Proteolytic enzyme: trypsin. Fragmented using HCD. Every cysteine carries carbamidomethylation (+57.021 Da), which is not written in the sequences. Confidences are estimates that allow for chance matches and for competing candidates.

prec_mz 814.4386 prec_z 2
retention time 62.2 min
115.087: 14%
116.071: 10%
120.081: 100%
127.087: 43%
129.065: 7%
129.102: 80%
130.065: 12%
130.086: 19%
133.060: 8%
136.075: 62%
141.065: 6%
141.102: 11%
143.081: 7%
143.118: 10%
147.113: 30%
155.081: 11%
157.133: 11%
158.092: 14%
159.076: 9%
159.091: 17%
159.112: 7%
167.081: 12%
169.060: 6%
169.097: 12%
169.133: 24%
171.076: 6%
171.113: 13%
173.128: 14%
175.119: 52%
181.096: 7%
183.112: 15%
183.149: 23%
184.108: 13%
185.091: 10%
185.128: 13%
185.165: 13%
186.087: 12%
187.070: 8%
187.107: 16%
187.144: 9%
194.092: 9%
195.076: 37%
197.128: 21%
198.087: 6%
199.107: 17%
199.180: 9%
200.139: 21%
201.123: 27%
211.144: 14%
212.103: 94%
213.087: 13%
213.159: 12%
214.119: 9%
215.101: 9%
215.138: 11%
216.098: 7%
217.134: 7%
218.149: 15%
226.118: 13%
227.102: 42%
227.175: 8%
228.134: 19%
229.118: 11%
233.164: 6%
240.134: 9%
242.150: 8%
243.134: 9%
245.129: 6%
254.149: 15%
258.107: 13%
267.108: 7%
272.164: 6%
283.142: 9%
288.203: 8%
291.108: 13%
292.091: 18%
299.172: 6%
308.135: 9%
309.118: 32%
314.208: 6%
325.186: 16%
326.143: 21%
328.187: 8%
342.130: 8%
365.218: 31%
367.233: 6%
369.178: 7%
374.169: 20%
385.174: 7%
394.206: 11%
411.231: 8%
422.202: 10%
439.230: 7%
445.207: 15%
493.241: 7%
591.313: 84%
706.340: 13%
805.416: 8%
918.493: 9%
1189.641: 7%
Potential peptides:
  NPNLASLIVDPEFAK - 0.99
Error: +0.6 ppm
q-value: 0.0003
Explained peaks: 120.081 [imm(F)], 212.103 [b(2)], 591.313 [y(5)], 129.102 [y(1)-H2O], 195.076 [b(2)-NH3], 309.118 [b(3)-NH3], 365.218 [y(3)], 147.113 [y(1)], 201.123 [y(2)-NH3], 326.143 [b(3)], 200.139 [y(2)-H2O], 374.169 [internal-PEF], 130.086 [y(1)-NH3], 325.186 [internal-PNL], 218.149 [y(2)], 445.207 [internal-PEFA], 706.340 [y(6)], 184.108 [a(2)], 394.206 [y(7)-H2O++], 422.202 [b(4)-NH3], 918.493 [y(8)], 308.135 [b(3)-H2O], 194.092 [b(2)-H2O], 342.130 [internal-DPE], 411.231 [a(4)], 328.187 [internal-IVD], 439.230 [b(4)], 1189.641 [y(11)], 493.241 [b(5)-NH3], 299.172 [internal-NLA], 314.208 [internal-SLI]